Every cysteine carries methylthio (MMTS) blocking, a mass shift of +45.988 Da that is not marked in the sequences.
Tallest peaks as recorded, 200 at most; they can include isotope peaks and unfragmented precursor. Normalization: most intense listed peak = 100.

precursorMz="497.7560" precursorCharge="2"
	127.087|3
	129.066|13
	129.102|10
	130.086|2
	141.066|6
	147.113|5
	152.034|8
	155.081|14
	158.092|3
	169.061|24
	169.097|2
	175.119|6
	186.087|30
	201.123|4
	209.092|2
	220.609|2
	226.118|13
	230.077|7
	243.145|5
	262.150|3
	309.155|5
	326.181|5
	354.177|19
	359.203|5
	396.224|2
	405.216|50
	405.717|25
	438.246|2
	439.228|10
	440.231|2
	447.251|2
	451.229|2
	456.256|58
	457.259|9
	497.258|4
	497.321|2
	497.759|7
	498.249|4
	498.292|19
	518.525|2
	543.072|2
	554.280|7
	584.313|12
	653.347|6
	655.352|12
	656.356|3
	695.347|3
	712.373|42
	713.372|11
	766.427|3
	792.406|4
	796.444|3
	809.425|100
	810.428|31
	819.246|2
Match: GQPGAQPPSR - very high, 99%
Mass error: -1.8 ppm
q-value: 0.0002
Source protein: C2H2-type domain-containing protein (AXG93_2294s1380, A0A176WEI8)
Location: 3-12
Observed mass: 993.497 Da
Matched peaks: 127.087 PG-CO internal; 129.066 GA internal; 155.081 PG internal; 158.092 a2; 169.061 b2-NH3; 175.119 y1; 186.087 b2; 226.118 QP internal; 262.150 y2; 354.177 QPGA internal; 359.203 y3; 405.216 y8²⁺; 405.717 y8²⁺+i; 438.246 y4-H2O; 439.228 y4-NH3; 440.231 y4-NH3+i; 451.229 PGAQP internal; 456.256 y4; 457.259 y4+i; 497.759 precursor²⁺; 584.313 y5; 655.352 y6; 656.356 y6+i; 695.347 y7-NH3; 712.373 y7; 713.372 y7+i; 792.406 y8-NH3; 809.425 y8; 810.428 y8+i

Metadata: Taxonomy: Marchantia polymorpha. The protease here was trypsin. Mass spectrometer Orbitrap Exploris 480, fragmentation HCD.